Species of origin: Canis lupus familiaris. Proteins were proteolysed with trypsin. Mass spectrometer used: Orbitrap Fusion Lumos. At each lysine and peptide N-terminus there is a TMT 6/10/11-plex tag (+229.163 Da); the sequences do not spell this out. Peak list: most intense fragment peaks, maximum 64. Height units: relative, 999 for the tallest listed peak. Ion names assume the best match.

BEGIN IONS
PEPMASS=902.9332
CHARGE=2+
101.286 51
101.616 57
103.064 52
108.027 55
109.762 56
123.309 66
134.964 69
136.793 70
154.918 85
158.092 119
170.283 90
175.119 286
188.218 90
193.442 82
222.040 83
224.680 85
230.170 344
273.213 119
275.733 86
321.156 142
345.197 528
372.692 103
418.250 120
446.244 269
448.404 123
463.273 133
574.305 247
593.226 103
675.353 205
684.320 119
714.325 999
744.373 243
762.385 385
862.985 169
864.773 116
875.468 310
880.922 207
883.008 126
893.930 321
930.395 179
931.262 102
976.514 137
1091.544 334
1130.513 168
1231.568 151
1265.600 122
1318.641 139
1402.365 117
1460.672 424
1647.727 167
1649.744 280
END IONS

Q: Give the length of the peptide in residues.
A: Length: 14 residues.

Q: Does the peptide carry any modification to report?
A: The answer is no.

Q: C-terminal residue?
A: Arginine, i.e. R.

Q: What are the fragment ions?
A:
  158.092 y1-NH3
  175.119 y1
  230.170 tag ion
  321.156 y2-NH3
  345.197 b1
  418.250 a2
  446.244 b2
  574.305 b3
  675.353 b4
  714.325 y6
  744.373 b5-H2O
  762.385 b5
  875.468 b6
  893.930 parent-H2O++
  930.395 y8
  976.514 b7
  1091.544 b8
  1130.513 y10
  1231.568 y11
  1265.600 b10
  1318.641 b11-H2O
  1460.672 y13

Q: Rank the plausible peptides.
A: DTQTSITDSSAMYR - 99%

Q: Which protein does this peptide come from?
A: Signal recognition particle receptor subunit beta (SRPRB, A0A8C0MVG1), residues 91 to 104.

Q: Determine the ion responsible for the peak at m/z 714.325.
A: It is y6 at m/z 714.325: the last 6 residues (SSAMYR), charge 1+.